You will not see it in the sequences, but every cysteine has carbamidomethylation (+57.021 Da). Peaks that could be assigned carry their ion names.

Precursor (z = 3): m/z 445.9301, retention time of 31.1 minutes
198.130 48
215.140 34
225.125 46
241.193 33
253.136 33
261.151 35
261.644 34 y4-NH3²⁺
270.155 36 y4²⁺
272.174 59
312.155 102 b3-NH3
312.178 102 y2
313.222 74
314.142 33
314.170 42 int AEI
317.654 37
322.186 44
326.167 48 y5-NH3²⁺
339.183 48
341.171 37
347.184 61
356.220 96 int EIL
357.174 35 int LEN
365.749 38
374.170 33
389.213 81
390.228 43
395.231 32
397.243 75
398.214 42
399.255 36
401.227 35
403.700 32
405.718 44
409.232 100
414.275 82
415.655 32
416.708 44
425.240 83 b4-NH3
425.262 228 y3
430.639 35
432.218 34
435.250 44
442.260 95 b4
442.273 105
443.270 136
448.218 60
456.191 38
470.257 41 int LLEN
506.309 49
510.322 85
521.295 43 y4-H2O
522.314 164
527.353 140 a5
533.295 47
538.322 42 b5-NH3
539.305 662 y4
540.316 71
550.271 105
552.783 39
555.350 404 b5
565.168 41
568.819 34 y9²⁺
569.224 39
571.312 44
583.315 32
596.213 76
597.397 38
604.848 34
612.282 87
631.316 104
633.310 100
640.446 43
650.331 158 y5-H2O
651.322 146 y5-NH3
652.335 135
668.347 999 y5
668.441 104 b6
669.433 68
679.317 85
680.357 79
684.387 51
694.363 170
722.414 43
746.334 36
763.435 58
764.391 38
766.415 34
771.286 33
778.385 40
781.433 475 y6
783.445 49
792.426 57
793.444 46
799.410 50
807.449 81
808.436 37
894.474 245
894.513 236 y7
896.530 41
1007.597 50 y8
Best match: KAEILLENLHR [almost certain, 99%]
Molecular formula: C59H102N18O17; Mass error: +1.1 ppm; Backbone bonds with an ion: 8 of 10; Precursor neutral mass: 1334.768 Da; Stretches of unproven order: K1-A2, H10-R11

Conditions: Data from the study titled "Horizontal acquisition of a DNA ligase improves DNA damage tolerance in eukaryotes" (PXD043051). Species sampled: Adineta vaga. Sample conditions: material: whole animal soluble protein extract. The proteins were cleaved with trypsin. Data were collected on timsTOF Pro.